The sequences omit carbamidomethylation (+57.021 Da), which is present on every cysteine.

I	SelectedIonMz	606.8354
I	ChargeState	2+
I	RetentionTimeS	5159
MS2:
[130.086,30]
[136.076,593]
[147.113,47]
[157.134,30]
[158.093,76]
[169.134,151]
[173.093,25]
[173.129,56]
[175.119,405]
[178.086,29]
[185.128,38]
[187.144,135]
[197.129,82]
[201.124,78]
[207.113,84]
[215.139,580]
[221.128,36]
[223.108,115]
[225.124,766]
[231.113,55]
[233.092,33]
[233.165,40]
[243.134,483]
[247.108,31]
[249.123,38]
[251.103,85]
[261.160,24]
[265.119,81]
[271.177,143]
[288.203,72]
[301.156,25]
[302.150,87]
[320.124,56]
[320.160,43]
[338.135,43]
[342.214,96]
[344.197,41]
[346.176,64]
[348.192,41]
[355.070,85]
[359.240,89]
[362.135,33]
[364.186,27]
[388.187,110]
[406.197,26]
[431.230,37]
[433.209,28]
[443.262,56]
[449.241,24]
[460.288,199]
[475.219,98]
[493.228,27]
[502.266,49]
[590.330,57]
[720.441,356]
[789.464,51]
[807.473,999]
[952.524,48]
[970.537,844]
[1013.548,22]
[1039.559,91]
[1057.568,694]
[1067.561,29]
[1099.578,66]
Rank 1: (+42.01)-ISYSLFTALR, high, 99%
PTMs: acetylation on the N-terminus
Calculated mass: 1211.6550 Da
Intensity explained: 88%
From protein: Very-long-chain 3-oxoacyl-CoA reductase (HSD17B12, Q53GQ0)
Protein positions: 26-35
Annotation:
immonium Y: 136.076
internal AL-CO: 157.134
y1-NH3: 158.093
internal TA: 173.093
internal SL-CO: 173.129
y1: 175.119
internal AL: 185.128
internal SL: 201.124
a2: 215.139
internal FT-CO: 221.128
internal SY-CO: 223.108
b2-H2O: 225.124
internal FT-H2O: 231.113
internal SY-H2O: 233.092
internal LF-CO: 233.165
b2: 243.134
internal FT: 249.123
internal SY: 251.103
internal LF: 261.160
y2-NH3: 271.177
y2: 288.203
internal FTA-H2O: 302.150
internal SYS-H2O: 320.124
internal FTA: 320.160
internal SYS: 338.135
y3-NH3: 342.214
internal YSL-H2O: 346.176
internal SLF: 348.192
y3: 359.240
internal YSL: 364.186
b3-H2O: 388.187
b3: 406.197
y4-NH3: 443.262
internal SLFT: 449.241
y4: 460.288
b4-H2O: 475.219
b4: 493.228
y5-NH3: 590.330
y6: 720.441
y7-H2O: 789.464
y7: 807.473
y8-H2O: 952.524
y8: 970.537
y9-H2O: 1039.559
y9: 1057.568

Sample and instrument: Origin (species): Homo sapiens. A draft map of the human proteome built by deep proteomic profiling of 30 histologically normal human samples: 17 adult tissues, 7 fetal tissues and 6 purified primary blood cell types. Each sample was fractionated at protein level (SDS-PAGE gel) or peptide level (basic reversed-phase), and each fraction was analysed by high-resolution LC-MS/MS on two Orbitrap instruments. Recorded for this sample: clinical group: histologically normal; time: fetal; material: ovary; extract: SDS-PAGE gel protein fractionation; method: gel fractionation, LTQ Orbitrap Velos; fraction: 19. Protease: trypsin. Precursor fragmentation: HCD.